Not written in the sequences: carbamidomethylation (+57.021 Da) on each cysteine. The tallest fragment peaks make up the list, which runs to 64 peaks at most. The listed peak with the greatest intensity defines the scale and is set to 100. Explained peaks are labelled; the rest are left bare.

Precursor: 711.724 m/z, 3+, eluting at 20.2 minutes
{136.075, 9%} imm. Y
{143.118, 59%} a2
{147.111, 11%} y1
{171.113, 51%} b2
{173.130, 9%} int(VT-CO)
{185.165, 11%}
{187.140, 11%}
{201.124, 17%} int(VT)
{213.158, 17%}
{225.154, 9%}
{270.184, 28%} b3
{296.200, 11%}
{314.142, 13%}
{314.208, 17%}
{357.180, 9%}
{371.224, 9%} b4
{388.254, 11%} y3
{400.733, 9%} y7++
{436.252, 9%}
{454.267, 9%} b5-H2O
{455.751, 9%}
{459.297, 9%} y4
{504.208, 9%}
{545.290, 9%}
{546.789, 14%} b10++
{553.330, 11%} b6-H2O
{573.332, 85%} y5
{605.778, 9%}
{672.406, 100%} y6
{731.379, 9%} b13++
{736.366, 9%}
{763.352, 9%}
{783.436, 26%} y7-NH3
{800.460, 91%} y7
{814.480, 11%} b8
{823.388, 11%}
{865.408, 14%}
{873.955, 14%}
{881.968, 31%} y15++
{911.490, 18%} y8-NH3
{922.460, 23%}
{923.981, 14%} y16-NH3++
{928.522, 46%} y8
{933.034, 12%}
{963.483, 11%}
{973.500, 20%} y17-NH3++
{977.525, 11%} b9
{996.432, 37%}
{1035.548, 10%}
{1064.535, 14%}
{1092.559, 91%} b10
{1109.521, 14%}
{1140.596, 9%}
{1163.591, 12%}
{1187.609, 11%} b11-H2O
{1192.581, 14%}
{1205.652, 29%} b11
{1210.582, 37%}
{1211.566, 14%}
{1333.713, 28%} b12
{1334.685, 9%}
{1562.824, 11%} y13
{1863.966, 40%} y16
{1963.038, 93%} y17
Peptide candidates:
1) AVVTTVKDYDLQQVNAQIK	high
Modified residues: none; Molecular formula: C94H157N25O31; Monoisotopic mass: 2132.1477 Da; Bonds covered: 14 of 18; Neutral mass: 2132.150 Da

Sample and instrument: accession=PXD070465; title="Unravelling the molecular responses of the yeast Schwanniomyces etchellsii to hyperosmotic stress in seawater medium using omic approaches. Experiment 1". The sample: organism: Schwanniomyces etchellsii; strain: CECT 11406; material: yeast cells. Protease for the digest: trypsin. The instrument used was TripleTOF 6600+.